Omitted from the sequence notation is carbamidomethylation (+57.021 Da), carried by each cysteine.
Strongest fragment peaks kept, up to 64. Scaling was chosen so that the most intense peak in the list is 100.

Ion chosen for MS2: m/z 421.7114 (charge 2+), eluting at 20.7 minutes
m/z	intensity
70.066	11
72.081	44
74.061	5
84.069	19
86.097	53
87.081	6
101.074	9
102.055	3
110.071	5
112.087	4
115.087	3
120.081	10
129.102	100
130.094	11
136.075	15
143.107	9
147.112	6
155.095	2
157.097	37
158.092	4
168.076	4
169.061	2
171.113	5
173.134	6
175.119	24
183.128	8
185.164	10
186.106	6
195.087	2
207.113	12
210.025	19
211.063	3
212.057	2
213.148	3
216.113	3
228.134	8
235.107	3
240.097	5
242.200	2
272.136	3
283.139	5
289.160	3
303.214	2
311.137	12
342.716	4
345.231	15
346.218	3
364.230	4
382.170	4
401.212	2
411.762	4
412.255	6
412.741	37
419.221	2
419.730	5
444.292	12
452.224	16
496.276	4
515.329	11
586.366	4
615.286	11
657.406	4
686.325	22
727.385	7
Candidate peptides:
#1 GVAYYNR: 99%
PTMs: none
Formula: C38H55N11O11
Mass error: -0.0 ppm
Intensity explained: 45%
Bonds covered: 5 of 6
Precursor neutral mass: 841.408 Da
Order taken from the database: G1-V2
Ions assigned:
70.066	11	unknown
72.081	44	immonium V
74.061	5	unknown
84.069	19	unknown
86.097	53	unknown
87.081	6	unknown
101.074	9	unknown
102.055	3	unknown
110.071	5	unknown
112.087	4	immonium R-NH3
115.087	3	unknown
120.081	10	unknown
129.102	100	a2
130.094	11	unknown
136.075	15	immonium Y
143.107	9	unknown
147.112	6	unknown
155.095	2	unknown
157.097	37	b2
158.092	4	y1-NH3
168.076	4	unknown
169.061	2	unknown
171.113	5	internal VA
173.134	6	unknown
175.119	24	y1
183.128	8	unknown
185.164	10	unknown
186.106	6	unknown
195.087	2	unknown
207.113	12	internal AY-CO
210.025	19	unknown
211.063	3	unknown
212.057	2	unknown
213.148	3	unknown
216.113	3	unknown
228.134	8	b3
235.107	3	internal AY
240.097	5	unknown
242.200	2	unknown
272.136	3	y2-NH3
283.139	5	unknown
289.160	3	y2
303.214	2	unknown
311.137	12	unknown
342.716	4	unknown
345.231	15	unknown
346.218	3	unknown
364.230	4	unknown
382.170	4	unknown
401.212	2	unknown
411.762	4	unknown
412.255	6	unknown
412.741	37	unknown
419.221	2	unknown
419.730	5	unknown
444.292	12	unknown
452.224	16	y3
496.276	4	unknown
515.329	11	unknown
586.366	4	unknown
615.286	11	y4
657.406	4	unknown
686.325	22	y5
727.385	7	unknown

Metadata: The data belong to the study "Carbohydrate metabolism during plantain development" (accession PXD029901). This sample is of Musa AAB Group origin. For digestion, trypsin was used. Instrument used: Q Exactive.